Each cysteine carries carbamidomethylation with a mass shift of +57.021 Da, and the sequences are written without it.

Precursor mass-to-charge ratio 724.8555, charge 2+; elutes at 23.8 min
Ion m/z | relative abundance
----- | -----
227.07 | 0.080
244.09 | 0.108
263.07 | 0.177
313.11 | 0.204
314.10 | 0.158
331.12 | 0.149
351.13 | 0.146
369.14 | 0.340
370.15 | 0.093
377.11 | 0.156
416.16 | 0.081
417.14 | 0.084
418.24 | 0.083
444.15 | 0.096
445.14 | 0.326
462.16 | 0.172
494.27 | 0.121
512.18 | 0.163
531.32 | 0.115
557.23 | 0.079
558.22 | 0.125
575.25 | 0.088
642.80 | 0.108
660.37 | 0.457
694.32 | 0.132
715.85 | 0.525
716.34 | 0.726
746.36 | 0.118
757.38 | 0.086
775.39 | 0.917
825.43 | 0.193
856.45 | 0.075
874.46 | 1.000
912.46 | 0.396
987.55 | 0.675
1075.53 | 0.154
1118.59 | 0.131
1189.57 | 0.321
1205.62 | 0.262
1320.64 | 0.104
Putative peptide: QDSMLVDELRDK [firm, 99%]
Intensity explained: 73%
Bond coverage: 9 of 11
Protein: Eosinophil peroxidase (Epx, P49290)
Protein positions: 533-544
Taxon: Mus musculus
Measured neutral mass: 1447.696 Da
Ions assigned: 418.24 (y3), 531.32 (y4), 660.37 (y5), 775.39 (y6), 874.46 (y7), 987.55 (y8), 494.27 (y8++), 1118.59 (y9), 1205.62 (y10), 1320.64 (y11), 244.09 (b2), 331.12 (b3), 462.16 (b4), 575.25 (b5), 757.38 (y6-H2O), 856.45 (y7-H2O), 227.07 (b2-NH3), 313.11 (b3-H2O), 314.10 (b3-NH3), 444.15 (b4-H2O), 445.14 (b4-NH3), 557.23 (b5-H2O), 558.22 (b5-NH3), 642.80 (b11-H2O++), 715.85 (parent-H2O++), 716.34 (parent-NH3++)

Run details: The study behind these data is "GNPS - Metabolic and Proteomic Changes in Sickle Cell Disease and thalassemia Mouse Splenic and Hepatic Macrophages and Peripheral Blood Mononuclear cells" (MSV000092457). Species: Mus musculus. Conditions of this sample: material: spleen macrophages; health: beta-thalassemia; genotype: Hbbth3/+ (heterozygous beta1/beta2 globin deletion). The protein sample was treated with trypsin for digestion. Mass spectrometer used: timsTOF Pro 2.